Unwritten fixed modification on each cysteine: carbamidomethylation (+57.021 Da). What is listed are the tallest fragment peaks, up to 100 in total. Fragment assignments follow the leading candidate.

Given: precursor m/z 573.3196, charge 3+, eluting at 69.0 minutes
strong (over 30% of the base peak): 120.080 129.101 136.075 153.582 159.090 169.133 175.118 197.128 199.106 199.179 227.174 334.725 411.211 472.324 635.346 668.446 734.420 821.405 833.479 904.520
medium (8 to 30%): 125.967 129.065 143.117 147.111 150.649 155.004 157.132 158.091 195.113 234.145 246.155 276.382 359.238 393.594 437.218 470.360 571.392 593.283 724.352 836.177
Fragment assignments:
mz,ion
175.118,y1 +R
246.155,y2 +A
359.238,y3 +I
472.324,y4 +L
571.392,y5 +V
668.446,y6 +P
334.725,y6^2+
227.174,b2 +LL
158.091,y1-17
199.179,a2
Sequences that fit:
  LLAGPPEAGDEPVLIAR - probable
Mods: none
Chemical formula: C77H128N20O24
Error: -2.4 ppm
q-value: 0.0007
Species: Nitrospira moscoviensis
Precursor neutral mass: 1716.937 Da

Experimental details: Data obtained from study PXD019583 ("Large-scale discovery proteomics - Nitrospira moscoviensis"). The sample was obtained from Nitrospira moscoviensis. Experimental condition: run type: fraction series; strain: M-1; genome: NZ_CP011801.1; material: cells; medium: NOB mineral salts medium with nitrite; setting: membrane bioreactor, steady state; extract: soluble protein fraction, high pH reversed-phase fractionated; fraction: high pH fraction 4. Proteolytic enzyme: trypsin. Data acquired on Q Exactive.